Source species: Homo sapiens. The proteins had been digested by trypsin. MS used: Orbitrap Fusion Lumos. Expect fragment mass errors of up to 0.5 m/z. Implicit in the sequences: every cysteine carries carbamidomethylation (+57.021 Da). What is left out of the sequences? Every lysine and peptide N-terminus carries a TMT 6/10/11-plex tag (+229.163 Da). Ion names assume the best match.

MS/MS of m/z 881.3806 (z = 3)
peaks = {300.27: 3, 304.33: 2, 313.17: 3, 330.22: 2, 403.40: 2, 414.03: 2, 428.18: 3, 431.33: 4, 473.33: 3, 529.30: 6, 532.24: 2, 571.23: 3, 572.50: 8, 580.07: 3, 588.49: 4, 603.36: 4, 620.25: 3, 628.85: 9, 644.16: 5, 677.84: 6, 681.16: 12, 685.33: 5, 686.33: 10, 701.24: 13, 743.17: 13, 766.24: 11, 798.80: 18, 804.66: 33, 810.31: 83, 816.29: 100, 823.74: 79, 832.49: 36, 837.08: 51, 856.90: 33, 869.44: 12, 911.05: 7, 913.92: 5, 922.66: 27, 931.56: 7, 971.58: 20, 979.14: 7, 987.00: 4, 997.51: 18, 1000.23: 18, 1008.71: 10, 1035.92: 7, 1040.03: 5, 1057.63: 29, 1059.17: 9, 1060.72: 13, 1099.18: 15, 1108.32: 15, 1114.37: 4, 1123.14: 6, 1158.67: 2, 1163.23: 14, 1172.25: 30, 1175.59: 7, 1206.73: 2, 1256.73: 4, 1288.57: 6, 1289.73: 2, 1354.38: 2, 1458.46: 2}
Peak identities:
- y2, 300.27
- y3, 428.18
- y4, 529.30
- y5, 644.16
- y6, 701.24
- y8, 997.51
- y9, 1354.38
- y9^2, 677.84
- y16^2, 1035.92
- b2, 473.33
- b3, 572.50
- b4, 686.33
- b7, 931.56
- b8, 1060.72
- b9, 1175.59
- b9^2, 588.49
- b10, 1288.57
- b11^2, 823.74
- b13^2, 971.58
- b14^2, 1000.23
- b15^2, 1057.63
- b16^2, 1108.32
- b17^2, 1172.25
- y3-H3PO4, 330.22
- y4-H3PO4, 431.33
- y6-H3PO4, 603.36
- y9-H3PO4^2, 628.85
- y10-H3PO4^2, 685.33
- y16-H3PO4^2, 987.00
- b13-H3PO4^2, 922.66
- b15-H3PO4^2, 1008.71
- b16-H3PO4^2, 1059.17
- b16-H2O^2, 1099.18
- b17-H3PO4^2, 1123.14
- b17-H2O^2, 1163.23
- b18-H3PO4^2, 1206.73
- y11-H3PO4^2 or b5, 743.17
- b10 isotope, 1289.73
Rank 1: NEVNGTSEDIKS(+79.97)EGDTQS(+79.97)N
Assignment confidence: 98%
Lower-ranked matches: none found
Modifications: phosphorylation on S12 and phosphorylation on S18; Chemical formula: C94[13C]8H168N26[15N]2O49P2; Matched intensity: 50%; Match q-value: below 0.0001; Protein match: Luc7-like protein 3 (LUC7L3, O95232); Residues: 414-432; Order taken from the database: N1-E2, G5-S7, S12-E13, S18-N19